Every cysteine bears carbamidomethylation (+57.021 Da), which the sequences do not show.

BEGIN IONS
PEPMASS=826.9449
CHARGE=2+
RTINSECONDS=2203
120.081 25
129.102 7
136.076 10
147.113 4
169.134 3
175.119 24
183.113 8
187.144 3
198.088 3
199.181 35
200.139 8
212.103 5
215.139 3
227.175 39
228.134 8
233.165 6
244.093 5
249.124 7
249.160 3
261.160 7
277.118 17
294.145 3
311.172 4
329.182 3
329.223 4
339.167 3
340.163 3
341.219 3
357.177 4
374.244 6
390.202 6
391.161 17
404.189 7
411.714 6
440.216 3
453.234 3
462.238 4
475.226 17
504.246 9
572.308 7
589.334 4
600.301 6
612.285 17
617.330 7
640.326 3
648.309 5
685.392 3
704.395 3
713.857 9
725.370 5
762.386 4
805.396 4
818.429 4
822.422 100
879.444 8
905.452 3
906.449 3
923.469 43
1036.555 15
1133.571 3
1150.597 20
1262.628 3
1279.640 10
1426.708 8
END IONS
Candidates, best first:
1. ILFENLTPLHANDR | 0.99
Calculated monoisotopic mass: 1651.8682 Da | Error: +4.3 ppm | Bonds covered: 11 of 13 | Precursor neutral mass: 1651.875 Da | Residues the ladder does not order: N12-D13
Assigned peaks: 120.08 [immonium F]; 175.12 [y1]; 187.14 [int(LT-28)]; 199.18 [a2]; 200.14 [int(NL-28)]; 215.14 [int(LT)]; 227.18 [b2]; 228.13 [int(NL)]; 233.17 [int(LF-28)]; 244.09 [int(EN)]; 249.12 [int(FE-28)]; 261.16 [int(LF)]; 277.12 [int(FE)]; 311.17 [int(NLT-18)]; 329.18 [int(NLT)]; 339.17 [int(ENL-18)]; 357.18 [int(ENL)]; 374.24 [b3]; 390.20 [int(LFE)]; 391.16 [int(FEN)]; 404.19 [y3]; 411.71 [y7(2+)]; 453.23 [y8-18(2+)]; 462.24 [y8(2+)]; 475.23 [y4]; 504.25 [int(LFEN)]; 589.33 [a5]; 600.30 [b5-17]; 612.29 [y5]; 617.33 [b5]; 640.33 [y11(2+)]; 648.31 [int(PLHAND)]; 713.86 [y12(2+)]; 725.37 [y6]; 805.40 [y7-17]; 818.43 [precursor-17(2+)]; 822.42 [y7]; 905.45 [y8-18]; 906.45 [y8-17]; 923.47 [y8]; 1036.56 [y9]; 1133.57 [y10-17]; 1150.60 [y10]; 1279.64 [y11]; 1426.71 [y12]

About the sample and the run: The sample originates from Aliivibrio salmonicida LFI1238. The study tests whether the fish pathogen Aliivibrio salmonicida LFI1238 can degrade and use chitin despite gene decay in its chitinolytic pathway. Proteomics was done on cultures grown on beta-chitin as the sole carbon source, split into supernatant, cell pellet and substrate-bound fractions, to detect the chitinase and lytic polysaccharide monooxygenases. The digest was prepared with trypsin. Run on Q Exactive, fragmented with HCD.